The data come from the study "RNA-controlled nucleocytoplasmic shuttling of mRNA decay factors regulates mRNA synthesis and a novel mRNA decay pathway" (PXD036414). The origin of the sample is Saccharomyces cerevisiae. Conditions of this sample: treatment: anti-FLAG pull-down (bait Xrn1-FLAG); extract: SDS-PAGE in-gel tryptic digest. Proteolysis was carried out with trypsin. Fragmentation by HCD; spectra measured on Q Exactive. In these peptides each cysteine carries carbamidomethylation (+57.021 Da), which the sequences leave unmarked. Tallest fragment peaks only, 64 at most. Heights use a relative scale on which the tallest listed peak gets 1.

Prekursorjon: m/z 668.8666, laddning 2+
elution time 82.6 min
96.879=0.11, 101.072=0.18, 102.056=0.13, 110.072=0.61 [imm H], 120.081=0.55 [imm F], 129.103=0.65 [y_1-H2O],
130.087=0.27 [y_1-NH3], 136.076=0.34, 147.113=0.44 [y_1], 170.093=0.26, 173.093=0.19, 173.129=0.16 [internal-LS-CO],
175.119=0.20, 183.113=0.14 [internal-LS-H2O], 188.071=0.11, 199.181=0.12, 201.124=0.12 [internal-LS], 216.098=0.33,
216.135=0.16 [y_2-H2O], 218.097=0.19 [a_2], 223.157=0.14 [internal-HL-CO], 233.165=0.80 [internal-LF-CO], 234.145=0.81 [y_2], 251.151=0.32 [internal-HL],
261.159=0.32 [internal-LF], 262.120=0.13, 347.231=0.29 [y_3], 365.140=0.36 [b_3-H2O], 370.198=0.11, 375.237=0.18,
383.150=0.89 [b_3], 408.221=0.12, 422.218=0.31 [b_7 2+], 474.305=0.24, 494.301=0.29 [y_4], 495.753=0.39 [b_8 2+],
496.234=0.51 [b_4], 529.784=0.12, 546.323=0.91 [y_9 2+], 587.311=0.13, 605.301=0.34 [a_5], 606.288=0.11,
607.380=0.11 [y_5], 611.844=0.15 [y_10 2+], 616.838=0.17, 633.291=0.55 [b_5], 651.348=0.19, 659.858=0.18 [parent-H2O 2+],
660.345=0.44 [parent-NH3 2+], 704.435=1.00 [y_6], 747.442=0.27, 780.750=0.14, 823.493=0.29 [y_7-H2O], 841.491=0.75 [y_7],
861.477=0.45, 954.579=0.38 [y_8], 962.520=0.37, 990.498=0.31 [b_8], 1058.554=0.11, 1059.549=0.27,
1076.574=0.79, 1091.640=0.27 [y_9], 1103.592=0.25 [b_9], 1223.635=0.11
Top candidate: NMHLHPLFLSK
Estimated probability: 99%
Modifications: none
Intensity explained: 71%
Protein match: 5'-3' exoribonuclease 1 (XRN1, P22147)